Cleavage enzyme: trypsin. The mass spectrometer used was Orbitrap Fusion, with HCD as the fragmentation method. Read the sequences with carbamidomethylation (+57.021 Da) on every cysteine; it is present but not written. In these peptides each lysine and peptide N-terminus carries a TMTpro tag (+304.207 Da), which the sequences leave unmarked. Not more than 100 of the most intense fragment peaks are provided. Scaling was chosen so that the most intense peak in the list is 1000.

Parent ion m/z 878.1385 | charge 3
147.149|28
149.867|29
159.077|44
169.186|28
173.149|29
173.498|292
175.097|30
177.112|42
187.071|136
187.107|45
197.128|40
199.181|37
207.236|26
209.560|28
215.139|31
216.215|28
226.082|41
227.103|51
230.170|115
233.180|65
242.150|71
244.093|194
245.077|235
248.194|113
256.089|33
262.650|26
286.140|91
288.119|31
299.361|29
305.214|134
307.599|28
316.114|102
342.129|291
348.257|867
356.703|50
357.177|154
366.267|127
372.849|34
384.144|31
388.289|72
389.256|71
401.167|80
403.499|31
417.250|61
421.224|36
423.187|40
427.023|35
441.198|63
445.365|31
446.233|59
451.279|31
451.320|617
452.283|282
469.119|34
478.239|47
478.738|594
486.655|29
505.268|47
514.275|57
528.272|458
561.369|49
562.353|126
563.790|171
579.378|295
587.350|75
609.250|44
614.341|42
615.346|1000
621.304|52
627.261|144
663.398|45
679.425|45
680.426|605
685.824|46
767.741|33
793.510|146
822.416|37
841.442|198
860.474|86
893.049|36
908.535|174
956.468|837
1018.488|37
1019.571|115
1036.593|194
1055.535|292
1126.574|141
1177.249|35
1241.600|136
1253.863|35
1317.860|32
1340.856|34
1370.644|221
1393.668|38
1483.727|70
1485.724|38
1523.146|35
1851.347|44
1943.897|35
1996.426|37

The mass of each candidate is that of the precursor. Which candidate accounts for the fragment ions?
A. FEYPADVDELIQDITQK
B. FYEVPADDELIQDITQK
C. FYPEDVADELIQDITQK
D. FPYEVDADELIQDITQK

Candidate C, FYPEDVADELIQDITQK. Looking at matched b and y ions, we get 12 for A, 12 for B, 15 for C and 13 for D.

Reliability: 0.99
Peak identities:
- b2, 615.346
- b5, 956.468
- y1, 451.320
- y3, 680.426
- y2, 579.378
- b6, 1055.535
- internal-PED, 342.129
- b1, 452.283
- internal-ED, 245.077
- b9, 1370.644
- b4, 841.442
- internal-QD, 244.093
- y6, 1036.593
- y5, 908.535
- internal-IQD, 357.177
- y4, 793.510
- internal-PEDVAD, 627.261
- b7, 1126.574
- internal-AD, 187.071
- b8, 1241.600
- intact tag, 305.214
- y2-NH3, 562.353
- y6-NH3, 1019.571
- internal-ADE, 316.114
- internal-DVA, 286.140
- internal-DVAD, 401.167
- a2, 587.350
- internal-IQ, 242.150
- b10, 1483.727
- internal-PEDV, 441.198
- internal-PE, 227.103
- y2-H2O, 561.369
- y3-NH3, 663.398
- internal-AD-CO, 159.077
- internal-IT-H2O, 197.128
- internal-IT, 215.139